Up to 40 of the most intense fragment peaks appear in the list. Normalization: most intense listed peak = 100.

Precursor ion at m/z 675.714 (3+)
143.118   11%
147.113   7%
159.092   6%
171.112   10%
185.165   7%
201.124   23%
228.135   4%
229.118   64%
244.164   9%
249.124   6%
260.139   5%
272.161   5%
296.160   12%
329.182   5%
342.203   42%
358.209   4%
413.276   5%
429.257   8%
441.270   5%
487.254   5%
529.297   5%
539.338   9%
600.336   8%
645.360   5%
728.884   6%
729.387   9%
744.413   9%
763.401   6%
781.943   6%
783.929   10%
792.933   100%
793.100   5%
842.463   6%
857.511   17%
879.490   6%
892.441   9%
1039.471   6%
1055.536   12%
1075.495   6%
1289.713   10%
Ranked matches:
  VELVPPTPAEIPTAIQSLK + a sodium ion in place of a proton (+21.982 Da) (site open) 40%
Neutral mass: 2024.120 Da
Fragment ions:
ion	m/z
y(1)	147.113
a(2)	201.124
b(2)	229.118
int. PPT	296.160
int. IQS	329.182
b(3)	342.203
a(4)	413.276
y(8)^2	429.257
b(4)	441.270
y(12)^2	645.360
y(14)^2	744.413
y(15)-18^2	783.929
y(15)^2	792.933
y(16)^2	842.463
y(8)	857.511
b(10)	1055.536
y(12)	1289.713

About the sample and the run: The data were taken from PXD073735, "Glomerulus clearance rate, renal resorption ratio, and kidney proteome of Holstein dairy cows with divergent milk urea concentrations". The sample material stems from Bos taurus. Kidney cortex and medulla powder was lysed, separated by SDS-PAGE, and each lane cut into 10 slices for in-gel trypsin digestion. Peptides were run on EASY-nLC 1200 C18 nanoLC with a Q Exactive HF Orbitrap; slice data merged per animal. Recorded for this sample: strain: German Holstein; material: kidney cortex and medulla; medium: total mixed ration, 15% crude protein. Proteins were cut into peptides with trypsin. MS instrument: Q Exactive HF.